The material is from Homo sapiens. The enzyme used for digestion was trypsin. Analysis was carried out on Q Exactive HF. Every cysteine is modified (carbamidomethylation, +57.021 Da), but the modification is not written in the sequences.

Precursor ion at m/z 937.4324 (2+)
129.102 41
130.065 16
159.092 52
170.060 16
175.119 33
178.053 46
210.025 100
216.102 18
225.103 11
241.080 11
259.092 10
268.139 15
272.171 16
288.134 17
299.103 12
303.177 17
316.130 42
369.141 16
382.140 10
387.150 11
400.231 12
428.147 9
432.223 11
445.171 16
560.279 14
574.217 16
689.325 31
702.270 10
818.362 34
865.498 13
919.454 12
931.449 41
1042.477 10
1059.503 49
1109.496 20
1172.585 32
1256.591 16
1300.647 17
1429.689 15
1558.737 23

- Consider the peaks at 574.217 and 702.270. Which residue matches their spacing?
  The two peaks differ by 128.053; this matches glutamine (Q), residue mass 128.059.

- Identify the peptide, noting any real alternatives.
  WEEEQLQLEEQEQR
How sure: very high, 99%

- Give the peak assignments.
  159.09 -> W immonium, 1059.50 -> y8, 316.13 -> b2, 931.45 -> y7, 818.36 -> y6, 175.12 -> y1, 1172.59 -> y9, 689.33 -> y5, 1558.74 -> y12, 288.13 -> a2, 303.18 -> y2, 1300.65 -> y10, 574.22 -> b4, 369.14 -> int. EEQ-H2O, 445.17 -> b3, 1429.69 -> y11, 560.28 -> y4, 241.08 -> int. EE-H2O, 387.15 -> int. EEQ, 432.22 -> y3, 259.09 -> int. EE, 702.27 -> b5, 1042.48 -> y8-NH3

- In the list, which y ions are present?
  y1, y2, y3, y4, y5, y6, y7, y8, y9, y10, y11 and y12.

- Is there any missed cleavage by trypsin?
  No.

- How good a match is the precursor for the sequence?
  The calculated value is m/z 937.4318, and the resulting error is +0.7 ppm.